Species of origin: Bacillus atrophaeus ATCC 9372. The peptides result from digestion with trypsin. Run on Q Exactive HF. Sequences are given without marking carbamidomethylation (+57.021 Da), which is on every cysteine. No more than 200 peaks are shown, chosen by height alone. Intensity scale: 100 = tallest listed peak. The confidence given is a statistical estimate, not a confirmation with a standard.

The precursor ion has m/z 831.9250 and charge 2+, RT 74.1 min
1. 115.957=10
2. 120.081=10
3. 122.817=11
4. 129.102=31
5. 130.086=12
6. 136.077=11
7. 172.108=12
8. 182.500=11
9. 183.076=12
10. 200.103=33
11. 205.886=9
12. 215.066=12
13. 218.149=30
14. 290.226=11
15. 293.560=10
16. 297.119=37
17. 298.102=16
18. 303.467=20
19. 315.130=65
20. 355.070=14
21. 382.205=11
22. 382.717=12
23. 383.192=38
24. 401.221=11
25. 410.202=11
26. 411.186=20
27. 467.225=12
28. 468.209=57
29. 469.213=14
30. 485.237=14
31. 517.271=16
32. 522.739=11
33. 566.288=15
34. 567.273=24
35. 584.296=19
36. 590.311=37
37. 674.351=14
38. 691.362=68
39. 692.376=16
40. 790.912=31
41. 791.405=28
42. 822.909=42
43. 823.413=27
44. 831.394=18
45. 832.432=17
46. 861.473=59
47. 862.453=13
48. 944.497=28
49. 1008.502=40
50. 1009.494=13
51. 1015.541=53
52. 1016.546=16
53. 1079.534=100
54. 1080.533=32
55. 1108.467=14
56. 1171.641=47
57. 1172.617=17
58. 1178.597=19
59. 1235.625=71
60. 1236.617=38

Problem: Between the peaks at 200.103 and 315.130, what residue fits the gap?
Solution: It works out to 115.027, which fits aspartate (D) (residue mass 115.027).

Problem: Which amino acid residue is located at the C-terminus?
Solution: That is lysine (K).

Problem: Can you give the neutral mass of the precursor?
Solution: The expression (m/z − 1.00728) × 2 evaluates to 1661.835 Da.

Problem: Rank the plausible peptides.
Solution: QADIGVAM[+15.9949]GITGTDVAK (prob. 99%)

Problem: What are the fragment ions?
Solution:
m/z 218.149: y2
m/z 590.311: y6
m/z 691.362: y7
m/z 861.473: y9
m/z 1008.502: y10
m/z 1079.534: y11
m/z 1178.597: y12
m/z 1235.625: y13
m/z 200.103: b2
m/z 315.130: b3
m/z 485.237: b5
m/z 584.296: b6
m/z 129.102: y1-H2O
m/z 130.086: y1-NH3
m/z 944.497: y10-CH4SO
m/z 1015.541: y11-CH4SO
m/z 183.076: b2-NH3
m/z 297.119: b3-H2O
m/z 298.102: b3-NH3
m/z 410.202: b4-H2O
m/z 411.186: b4-NH3
m/z 467.225: b5-H2O
m/z 468.209: b5-NH3
m/z 566.288: b6-H2O
m/z 567.273: b6-NH3
m/z 172.108: a2
m/z 822.909: prec-H2O^2
m/z 469.213: b5-NH3 M+1
m/z 823.413: prec-H2O^2 M+1
m/z 1016.546: y11-CH4SO M+1
m/z 1080.533: y11 M+1

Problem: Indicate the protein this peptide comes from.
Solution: P-type calcium transport ATPase (BATR1942_05620, A0ABN3ZBE9), residues 643 to 659.

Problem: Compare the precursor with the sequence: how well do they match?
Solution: Error +3.6 ppm vs. calculated m/z 831.9220.

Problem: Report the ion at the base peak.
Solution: The peak at m/z 1079.534 is the ion y11, which here means the last 11 residues (AMGITGTDVAK), charge 1+.